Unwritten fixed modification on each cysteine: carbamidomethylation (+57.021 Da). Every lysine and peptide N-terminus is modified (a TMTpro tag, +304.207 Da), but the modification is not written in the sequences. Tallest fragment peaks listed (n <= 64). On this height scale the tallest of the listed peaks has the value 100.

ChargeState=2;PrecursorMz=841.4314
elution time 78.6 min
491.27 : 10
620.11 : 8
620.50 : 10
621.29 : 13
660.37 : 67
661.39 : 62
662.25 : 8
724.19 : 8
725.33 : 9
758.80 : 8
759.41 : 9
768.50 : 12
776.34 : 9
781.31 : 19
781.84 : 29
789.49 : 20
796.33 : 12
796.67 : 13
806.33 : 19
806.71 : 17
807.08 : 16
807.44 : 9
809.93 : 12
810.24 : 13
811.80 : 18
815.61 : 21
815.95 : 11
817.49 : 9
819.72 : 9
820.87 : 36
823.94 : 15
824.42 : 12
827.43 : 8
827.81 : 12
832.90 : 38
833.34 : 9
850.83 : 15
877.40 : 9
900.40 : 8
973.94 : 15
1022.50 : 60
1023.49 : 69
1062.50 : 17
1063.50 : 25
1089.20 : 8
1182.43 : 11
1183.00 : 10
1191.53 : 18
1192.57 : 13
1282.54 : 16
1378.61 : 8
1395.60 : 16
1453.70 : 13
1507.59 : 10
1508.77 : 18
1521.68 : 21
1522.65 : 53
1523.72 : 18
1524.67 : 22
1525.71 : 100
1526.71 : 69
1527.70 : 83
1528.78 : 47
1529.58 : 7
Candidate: GEEWTDCVLLR 90%
Modified residues: only the fixed ones
Matched intensity: 16%
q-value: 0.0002
Source protein: Uncharacterized protein (KY5_6578, A0A291QJB1)
Species: Streptomyces formicae
Observed mass: 1680.848 Da
Order not fixed by the main ion series: G1-E2, T5-D6, V8-L10
Annotated peaks:
mz,ion
491.27,b(2)
660.37,y(5)
806.33,b(4)
1022.50,b(6)
1062.50,y(8)
1182.43,b(7)
1191.53,y(9)
1192.57,y(9) iso1
1507.59,b(10)

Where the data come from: Sampled organism(s): Streptomyces formicae. The proteins underwent trypsin digestion. Acquisition details: instrument Orbitrap Eclipse, fragmentation CID. Fragment m/z values are accurate only to about 0.5.